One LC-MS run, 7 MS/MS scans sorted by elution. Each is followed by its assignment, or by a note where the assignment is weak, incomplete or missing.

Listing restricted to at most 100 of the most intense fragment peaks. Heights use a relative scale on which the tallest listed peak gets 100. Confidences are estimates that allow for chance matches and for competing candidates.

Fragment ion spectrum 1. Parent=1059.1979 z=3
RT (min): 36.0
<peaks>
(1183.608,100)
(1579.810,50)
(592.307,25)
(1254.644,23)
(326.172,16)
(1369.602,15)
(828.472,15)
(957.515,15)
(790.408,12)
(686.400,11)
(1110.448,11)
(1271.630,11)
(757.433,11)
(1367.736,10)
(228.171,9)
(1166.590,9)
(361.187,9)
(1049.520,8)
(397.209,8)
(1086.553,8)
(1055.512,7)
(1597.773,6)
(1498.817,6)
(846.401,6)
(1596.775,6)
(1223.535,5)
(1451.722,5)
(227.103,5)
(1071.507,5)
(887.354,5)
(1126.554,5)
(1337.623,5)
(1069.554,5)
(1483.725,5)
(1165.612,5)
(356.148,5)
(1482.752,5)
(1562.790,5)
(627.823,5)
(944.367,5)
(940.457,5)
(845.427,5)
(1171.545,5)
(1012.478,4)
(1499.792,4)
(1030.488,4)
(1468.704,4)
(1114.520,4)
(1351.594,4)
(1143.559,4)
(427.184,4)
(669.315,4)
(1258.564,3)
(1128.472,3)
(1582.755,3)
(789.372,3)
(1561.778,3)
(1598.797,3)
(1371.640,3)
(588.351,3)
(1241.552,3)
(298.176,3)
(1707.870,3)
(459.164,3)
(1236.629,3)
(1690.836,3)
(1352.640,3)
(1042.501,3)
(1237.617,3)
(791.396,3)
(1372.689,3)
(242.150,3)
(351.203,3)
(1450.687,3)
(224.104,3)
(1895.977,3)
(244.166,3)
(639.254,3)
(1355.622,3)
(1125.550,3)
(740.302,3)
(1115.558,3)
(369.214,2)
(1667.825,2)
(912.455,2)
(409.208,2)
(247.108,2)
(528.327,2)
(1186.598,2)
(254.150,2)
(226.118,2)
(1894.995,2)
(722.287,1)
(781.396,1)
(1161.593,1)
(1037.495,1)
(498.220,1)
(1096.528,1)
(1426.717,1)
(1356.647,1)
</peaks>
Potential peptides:
* VKPPPS(ph)PTTEGPSLQPDLAPEEAAGTQRPK (more likely than not, 80%)
* VKPPPSPT(ph)TEGPSLQPDLAPEEAAGTQRPK (less likely, 5%)
* VKPPPSPTT(ph)EGPSLQPDLAPEEAAGTQRPK (less likely, 5%)
The peaks do not settle the modification site.
Peak labels for the leading candidate:
internal QP 226.118
internal PE 227.103
b2+ 228.171
internal LQ 242.150
y2+ 244.166
internal PSL 298.176
internal PDL 326.172
internal PEE 356.148
internal PDLA 397.209
internal APEE 427.184
internal PPPS(ph) 459.164
internal PEEAA 498.220
y4+ 528.327
b6-H3PO4+ 588.351
y11++ 592.307
y12++ 627.823
b13-H2O++ 669.315
y6+ 686.400
y7+ 757.433
y15-H2O++ 781.396
y15++ 790.408
y8+ 828.472
y16-H2O++ 845.427
y9+ 957.515
y10+ 1086.553
b10+ 1114.520
y11-H2O+ 1165.612
y11-NH3+ 1166.590
b11+ 1171.545
y11+ 1183.608
y12-H2O+ 1236.629
y12-NH3+ 1237.617
y12+ 1254.644
b13-H2O+ 1337.623
b13+ 1355.622
y13+ 1367.736
b14-H2O+ 1450.687
b14+ 1468.704
y14+ 1482.752
y15-NH3+ 1562.790
y15+ 1579.810
b15+ 1596.775
b15+ iso1 1597.773
y16-NH3+ 1690.836
y16+ 1707.870
b19-H3PO4+ 1894.995

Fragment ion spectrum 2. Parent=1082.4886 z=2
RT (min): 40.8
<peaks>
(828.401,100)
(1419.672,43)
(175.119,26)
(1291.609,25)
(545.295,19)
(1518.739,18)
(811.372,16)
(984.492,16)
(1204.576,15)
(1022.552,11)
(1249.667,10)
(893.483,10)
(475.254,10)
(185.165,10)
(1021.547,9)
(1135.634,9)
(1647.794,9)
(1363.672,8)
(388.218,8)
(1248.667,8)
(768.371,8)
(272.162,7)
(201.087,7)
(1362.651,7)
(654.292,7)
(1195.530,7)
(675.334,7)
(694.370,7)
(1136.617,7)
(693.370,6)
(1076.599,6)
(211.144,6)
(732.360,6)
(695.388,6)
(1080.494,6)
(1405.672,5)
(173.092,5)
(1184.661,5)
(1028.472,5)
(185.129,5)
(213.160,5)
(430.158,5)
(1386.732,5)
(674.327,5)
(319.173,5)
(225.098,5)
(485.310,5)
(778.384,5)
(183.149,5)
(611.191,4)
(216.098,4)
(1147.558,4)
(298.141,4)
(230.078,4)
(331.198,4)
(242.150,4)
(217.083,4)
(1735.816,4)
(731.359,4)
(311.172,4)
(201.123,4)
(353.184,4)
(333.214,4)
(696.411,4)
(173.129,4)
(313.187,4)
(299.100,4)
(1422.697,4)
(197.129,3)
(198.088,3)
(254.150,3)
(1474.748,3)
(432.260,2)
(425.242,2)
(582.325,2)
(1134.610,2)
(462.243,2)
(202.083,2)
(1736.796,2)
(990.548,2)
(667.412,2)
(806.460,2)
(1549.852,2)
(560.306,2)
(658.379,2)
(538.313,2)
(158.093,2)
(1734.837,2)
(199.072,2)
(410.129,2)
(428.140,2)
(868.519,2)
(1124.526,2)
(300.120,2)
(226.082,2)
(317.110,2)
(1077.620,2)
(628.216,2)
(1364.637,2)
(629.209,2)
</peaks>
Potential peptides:
* AENN(deam)SEVGASGYGVPGPTWDR (about even, 55%)
* AEN(deam)NSEVGASGYGVPGPTWDR (about even, 45%)
The peaks do not settle the modification site.
Peak labels for the leading candidate:
y1-NH3+ 158.093
a2+ 173.092
y1+ 175.119
internal VP 197.129
internal GAS-H2O 198.088
internal SE-H2O 199.072
b2+ 201.087
internal NN(deam)-CO 202.083
internal GAS 216.098
internal SE 217.083
internal NN(deam) 230.078
internal GVP 254.150
internal NN(deam)S-H2O 299.100
internal GVPG 311.172
internal NN(deam)S 317.110
internal PGPT 353.184
b4+ 430.158
b6-NH3+ 629.209
internal PGPTWD 654.292
y5+ 674.327
y7-NH3+ 811.372
y7+ 828.401
y9+ 984.492
y10+ 1147.558
y11+ 1204.576
y12+ 1291.609
y13+ 1362.651
y14+ 1419.672
y15+ 1518.739
y16+ 1647.794

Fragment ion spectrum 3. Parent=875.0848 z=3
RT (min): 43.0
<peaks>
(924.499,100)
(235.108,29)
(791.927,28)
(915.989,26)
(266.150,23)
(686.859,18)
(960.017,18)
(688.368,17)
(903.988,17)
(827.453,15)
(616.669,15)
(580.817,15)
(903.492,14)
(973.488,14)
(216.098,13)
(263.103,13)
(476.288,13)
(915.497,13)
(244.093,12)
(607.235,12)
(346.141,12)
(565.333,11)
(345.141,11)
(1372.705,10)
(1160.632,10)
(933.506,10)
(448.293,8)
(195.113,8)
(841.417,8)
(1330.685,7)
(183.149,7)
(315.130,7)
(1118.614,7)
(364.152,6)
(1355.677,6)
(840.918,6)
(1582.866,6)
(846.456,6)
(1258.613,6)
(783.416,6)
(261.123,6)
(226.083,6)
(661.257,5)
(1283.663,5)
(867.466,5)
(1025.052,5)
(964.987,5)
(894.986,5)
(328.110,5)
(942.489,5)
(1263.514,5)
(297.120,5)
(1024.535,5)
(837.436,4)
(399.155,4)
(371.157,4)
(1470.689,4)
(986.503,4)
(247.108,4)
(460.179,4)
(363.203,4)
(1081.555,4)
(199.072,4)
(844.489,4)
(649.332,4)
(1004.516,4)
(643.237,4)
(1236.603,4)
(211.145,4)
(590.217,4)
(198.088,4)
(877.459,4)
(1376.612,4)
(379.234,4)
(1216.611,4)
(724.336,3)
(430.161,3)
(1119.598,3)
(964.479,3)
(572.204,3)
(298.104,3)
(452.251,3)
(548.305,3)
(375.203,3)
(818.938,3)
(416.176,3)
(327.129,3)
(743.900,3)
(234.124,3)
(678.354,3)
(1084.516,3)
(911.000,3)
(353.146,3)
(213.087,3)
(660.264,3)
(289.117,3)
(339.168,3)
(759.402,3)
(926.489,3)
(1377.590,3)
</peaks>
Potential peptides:
* DFTNEAPPAPLPDASASPLS(ph)PHRR (about even, 60%)
* DFTNEAPPAPLPDASAS(ph)PLSPHRR (less likely, 20%)
* DFTNEAPPAPLPDAS(ph)ASPLSPHRR (less likely, 5%)
* something unlisted (less likely, 15%)
The peaks do not settle the modification site.
Peak labels for the leading candidate:
internal PL-CO 183.149
internal PP 195.113
internal TN-H2O 198.088
internal PL 211.145
internal PD 213.087
internal TN 216.098
internal NE-H2O 226.083
a2+ 235.108
internal NE 244.093
b2+ 263.103
internal APP 266.150
internal NEA-H2O 297.120
internal NEA 315.130
internal TNE-H2O 327.129
internal TNE 345.141
b3-H2O+ 346.141
internal PPAP 363.203
b3+ 364.152
internal PDAS 371.157
internal PAPL 379.234
internal TNEA 416.176
b4-H2O+ 460.179
internal PPAPL 476.288
y4-NH3+ 548.305
y4+ 565.333
y11-H3PO4++ 580.817
b5-NH3+ 590.217
b5+ 607.235
b6-H2O+ 660.264
y13-H3PO4++ 686.859
y15-H3PO4++ 791.927
y16-H3PO4++ 827.453
y15++ 840.918
y15++ iso1 841.417
y7-H3PO4+ 844.489
y18-H3PO4++ 924.499
y19-H3PO4++ 960.017
y18-H2O++ 964.479
y18-NH3++ 964.987
y18++ 973.488
y20-H3PO4++ 1024.535
y21-H3PO4++ 1081.555
y11-H3PO4+ 1160.632
y11+ 1258.613
y13-H3PO4+ 1372.705
y13+ 1470.689
y15-H3PO4+ 1582.866

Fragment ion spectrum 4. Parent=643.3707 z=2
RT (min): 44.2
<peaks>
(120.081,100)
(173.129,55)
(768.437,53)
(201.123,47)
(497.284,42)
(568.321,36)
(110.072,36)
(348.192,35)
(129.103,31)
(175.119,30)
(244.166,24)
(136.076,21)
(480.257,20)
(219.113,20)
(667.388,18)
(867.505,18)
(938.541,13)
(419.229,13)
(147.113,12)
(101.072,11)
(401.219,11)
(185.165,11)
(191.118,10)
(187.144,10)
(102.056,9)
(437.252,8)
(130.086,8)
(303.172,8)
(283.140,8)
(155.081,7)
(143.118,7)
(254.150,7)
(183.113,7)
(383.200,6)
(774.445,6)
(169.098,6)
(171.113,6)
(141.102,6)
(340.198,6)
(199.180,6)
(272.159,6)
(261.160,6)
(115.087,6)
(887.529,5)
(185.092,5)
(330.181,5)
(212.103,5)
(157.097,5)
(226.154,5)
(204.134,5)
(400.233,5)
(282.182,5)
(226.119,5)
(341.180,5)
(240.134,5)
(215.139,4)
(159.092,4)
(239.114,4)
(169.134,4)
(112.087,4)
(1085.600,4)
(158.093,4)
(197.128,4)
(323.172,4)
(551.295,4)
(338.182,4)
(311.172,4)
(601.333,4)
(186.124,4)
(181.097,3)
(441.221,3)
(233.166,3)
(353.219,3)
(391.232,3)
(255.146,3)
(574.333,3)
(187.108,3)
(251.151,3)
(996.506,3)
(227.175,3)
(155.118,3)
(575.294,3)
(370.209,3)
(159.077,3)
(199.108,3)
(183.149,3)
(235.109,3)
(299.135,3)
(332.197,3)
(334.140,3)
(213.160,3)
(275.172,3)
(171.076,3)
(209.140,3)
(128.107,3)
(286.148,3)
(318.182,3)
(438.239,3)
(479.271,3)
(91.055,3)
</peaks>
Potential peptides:
* SLFAVTVAPPGAR (almost certain, 99%)
Peak labels:
R-NH3 immonium 112.087
F immonium 120.081
internal AP-CO 141.102
internal AV-CO 143.118
internal PG 155.081
y1-NH3+ 158.093
internal AP 169.098
internal AV 171.113
a2+ 173.129
y1+ 175.119
b2-H2O+ 183.113
internal FA-CO 191.118
b2+ 201.123
internal FA 219.113
internal PGA 226.119
internal LF-CO 233.166
internal AVT-H2O 254.150
internal LF 261.160
internal AVT 272.159
y3-NH3+ 286.148
internal FAV 318.182
internal APPG 323.172
b3-H2O+ 330.181
internal LFA 332.197
b3+ 348.192
y4-NH3+ 383.200
a4+ 391.232
y4+ 400.233
b4-H2O+ 401.219
b4+ 419.229
y5-NH3+ 480.257
y5+ 497.284
y6-NH3+ 551.295
y6+ 568.321
b6-H2O+ 601.333
y7+ 667.388
y8+ 768.437
y9+ 867.505
y10+ 938.541

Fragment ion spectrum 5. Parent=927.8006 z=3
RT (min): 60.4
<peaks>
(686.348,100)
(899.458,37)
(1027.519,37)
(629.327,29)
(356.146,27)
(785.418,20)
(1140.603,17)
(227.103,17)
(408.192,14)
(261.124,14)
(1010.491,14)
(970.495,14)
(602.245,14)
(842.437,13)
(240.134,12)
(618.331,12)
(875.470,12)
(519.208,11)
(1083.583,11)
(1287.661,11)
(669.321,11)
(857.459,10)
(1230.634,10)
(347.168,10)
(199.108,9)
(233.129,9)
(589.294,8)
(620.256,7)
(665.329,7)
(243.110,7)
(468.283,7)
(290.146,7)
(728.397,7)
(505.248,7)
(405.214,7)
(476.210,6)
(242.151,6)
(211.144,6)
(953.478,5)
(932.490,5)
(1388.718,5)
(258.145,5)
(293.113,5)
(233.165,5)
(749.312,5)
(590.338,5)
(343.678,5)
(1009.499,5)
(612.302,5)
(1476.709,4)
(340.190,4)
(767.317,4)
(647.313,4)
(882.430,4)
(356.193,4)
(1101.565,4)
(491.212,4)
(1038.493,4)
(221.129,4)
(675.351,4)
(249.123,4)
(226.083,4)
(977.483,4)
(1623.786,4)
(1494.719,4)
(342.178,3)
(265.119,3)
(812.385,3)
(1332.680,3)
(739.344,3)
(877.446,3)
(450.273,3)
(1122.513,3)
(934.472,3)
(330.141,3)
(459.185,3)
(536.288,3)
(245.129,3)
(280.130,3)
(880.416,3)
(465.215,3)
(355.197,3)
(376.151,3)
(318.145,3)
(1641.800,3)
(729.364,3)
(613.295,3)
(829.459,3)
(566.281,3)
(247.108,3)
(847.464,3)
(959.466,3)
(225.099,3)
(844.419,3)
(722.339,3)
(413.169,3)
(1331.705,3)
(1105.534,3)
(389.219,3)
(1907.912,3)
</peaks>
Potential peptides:
* EKPYFPIPEEYTFIQNVPLED(cam)R (about even, 60%)
* EKPYFPIPEEYTFIQNVPLE(cam)DR (less likely, 10%)
* something unlisted (less likely, 30%)
The peaks do not settle the modification site.
Peak labels for the leading candidate:
internal PE-CO 199.108
internal PI 211.144
internal TF-CO 221.129
internal PE 227.103
internal PY-CO 233.129
b2-H2O+ 240.134
internal IQ 242.151
internal QN 243.110
internal FP 245.129
internal YT-H2O 247.108
internal TF 249.123
b2+ 258.145
internal PY 261.124
internal YT 265.119
internal EY 293.113
y2-NH3+ 330.141
internal QNV 342.178
y5++ 343.678
y2+ 347.168
b3+ 355.197
internal PEE 356.146
internal IQN 356.193
internal KPY 389.219
internal PYF 408.192
y3-NH3+ 459.185
y3+ 476.210
internal PYFP 505.248
internal PEEY 519.208
internal KPYF 536.288
internal PIPEE 566.281
y4+ 589.294
internal PYFPI 618.331
internal PEEYT 620.256
b5-H2O+ 647.313
b5+ 665.329
y5-NH3+ 669.321
y5+ 686.348
b12-NH3++ 739.344
y6+ 785.418
b13-H2O++ 812.385
b7-H2O+ 857.459
b7+ 875.470
y7-NH3+ 882.430
y7+ 899.458
y8-H2O+ 1009.499
y8+ 1027.519
b9+ 1101.565
y9+ 1140.603
y10+ 1287.661
y11+ 1388.718
b12-H2O+ 1476.709
b12+ 1494.719
b13-H2O+ 1623.786
b13+ 1641.800

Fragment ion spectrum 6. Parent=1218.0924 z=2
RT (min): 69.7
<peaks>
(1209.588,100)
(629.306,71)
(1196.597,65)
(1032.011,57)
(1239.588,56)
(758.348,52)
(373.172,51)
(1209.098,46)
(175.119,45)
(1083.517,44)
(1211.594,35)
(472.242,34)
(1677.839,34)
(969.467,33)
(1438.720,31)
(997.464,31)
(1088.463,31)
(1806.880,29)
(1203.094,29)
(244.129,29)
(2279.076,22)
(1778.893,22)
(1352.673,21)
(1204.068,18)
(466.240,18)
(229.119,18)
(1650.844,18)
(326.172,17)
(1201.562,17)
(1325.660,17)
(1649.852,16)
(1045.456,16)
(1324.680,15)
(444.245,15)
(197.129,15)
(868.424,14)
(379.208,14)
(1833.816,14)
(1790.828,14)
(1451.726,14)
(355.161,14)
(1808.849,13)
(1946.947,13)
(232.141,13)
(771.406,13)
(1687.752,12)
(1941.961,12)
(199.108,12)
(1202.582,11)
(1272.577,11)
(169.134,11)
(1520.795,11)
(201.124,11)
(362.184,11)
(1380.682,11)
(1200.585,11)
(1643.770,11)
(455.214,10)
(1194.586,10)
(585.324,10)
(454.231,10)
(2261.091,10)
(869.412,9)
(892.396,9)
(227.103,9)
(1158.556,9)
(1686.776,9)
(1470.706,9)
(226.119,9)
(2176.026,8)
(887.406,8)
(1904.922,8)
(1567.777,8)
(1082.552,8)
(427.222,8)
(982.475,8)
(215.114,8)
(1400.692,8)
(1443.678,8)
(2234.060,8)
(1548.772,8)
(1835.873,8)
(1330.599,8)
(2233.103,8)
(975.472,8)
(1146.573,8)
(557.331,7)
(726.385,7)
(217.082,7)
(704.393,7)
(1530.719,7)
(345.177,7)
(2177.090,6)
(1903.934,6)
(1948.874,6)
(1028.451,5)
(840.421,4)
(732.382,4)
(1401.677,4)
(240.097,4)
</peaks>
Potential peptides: no confident match

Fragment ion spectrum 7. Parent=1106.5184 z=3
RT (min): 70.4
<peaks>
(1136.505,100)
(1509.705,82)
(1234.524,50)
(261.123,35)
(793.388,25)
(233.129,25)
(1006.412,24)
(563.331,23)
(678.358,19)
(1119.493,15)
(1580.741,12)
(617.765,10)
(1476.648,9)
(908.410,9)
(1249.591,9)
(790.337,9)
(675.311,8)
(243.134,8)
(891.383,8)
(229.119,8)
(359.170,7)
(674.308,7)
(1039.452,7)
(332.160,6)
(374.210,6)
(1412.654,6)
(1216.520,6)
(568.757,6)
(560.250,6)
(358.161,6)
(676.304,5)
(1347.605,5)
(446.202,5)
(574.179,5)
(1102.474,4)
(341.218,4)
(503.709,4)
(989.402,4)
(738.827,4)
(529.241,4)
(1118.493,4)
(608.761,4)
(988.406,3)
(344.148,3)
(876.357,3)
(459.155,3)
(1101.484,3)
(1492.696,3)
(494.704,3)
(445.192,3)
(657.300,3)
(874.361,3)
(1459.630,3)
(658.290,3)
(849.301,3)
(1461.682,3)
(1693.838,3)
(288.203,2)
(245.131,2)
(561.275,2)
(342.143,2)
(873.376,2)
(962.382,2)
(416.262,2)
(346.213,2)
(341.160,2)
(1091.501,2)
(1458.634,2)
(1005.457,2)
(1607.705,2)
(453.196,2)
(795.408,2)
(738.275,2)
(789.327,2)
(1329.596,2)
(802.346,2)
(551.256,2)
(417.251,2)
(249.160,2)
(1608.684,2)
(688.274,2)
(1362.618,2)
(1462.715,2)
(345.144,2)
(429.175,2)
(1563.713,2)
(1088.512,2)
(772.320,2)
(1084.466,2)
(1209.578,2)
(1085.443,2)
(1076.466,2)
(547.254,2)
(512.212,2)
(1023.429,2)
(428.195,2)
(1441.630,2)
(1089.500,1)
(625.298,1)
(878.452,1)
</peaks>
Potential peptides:
* NPFSTQDTDLDLEM(ox)LAPYIPMDDDFQLR via the M+1 peak (highly likely, 90%)
Peak labels:
internal DL 229.119
internal PY-CO 233.129
internal LE 243.134
internal PF 245.131
internal PY 261.123
y2+ 288.203
internal PFS 332.160
b3-H2O+ 341.160
b3-NH3+ 342.143
internal DLD 344.148
internal DLE 358.161
b3+ 359.170
internal PYI 374.210
y3+ 416.262
b4-H2O+ 428.195
b4-NH3+ 429.175
internal DTDL 445.192
b4+ 446.202
internal PMDD 459.155
b5-H2O+ 529.241
b5+ 547.254
y4+ 563.331
y9++ 568.757
internal PMDDD 574.179
y10++ 625.298
b6-H2O+ 657.300
b6-NH3+ 658.290
b6+ 675.311
y5+ 678.358
b7-H2O+ 772.320
b7+ 790.337
y6+ 793.388
b8-H2O+ 873.376
b8-NH3+ 874.361
b8+ 891.383
y7+ 908.410
b9-H2O+ 988.406
b9-H2O+ iso1 989.402
b9+ 1006.412
y8+ 1039.452
a10+ 1091.501
b10-H2O+ 1101.484
b10-NH3+ 1102.474
y9-H2O+ 1118.493
b10+ 1119.493
y9+ 1136.505
b11-H2O+ 1216.520
b11+ 1234.524
y10+ 1249.591
b12-H2O+ 1329.596
b12+ 1347.605
y11+ 1412.654
b13-H2O+ 1458.634
b13-NH3+ 1459.630
b13+ 1476.648
y12+ 1509.705
y13-NH3+ 1563.713
y13+ 1580.741
y14+ 1693.838

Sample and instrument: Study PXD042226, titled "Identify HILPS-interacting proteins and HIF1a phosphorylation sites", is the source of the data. Sample origin: Homo sapiens. Recorded for this sample: material: in vitro kinase reaction (recombinant GST-HIF1a); treatment: kinase: PLK1 T210D (active). Proteins were digested with trypsin. Note that the data were acquired on Q Exactive with HCD fragmentation.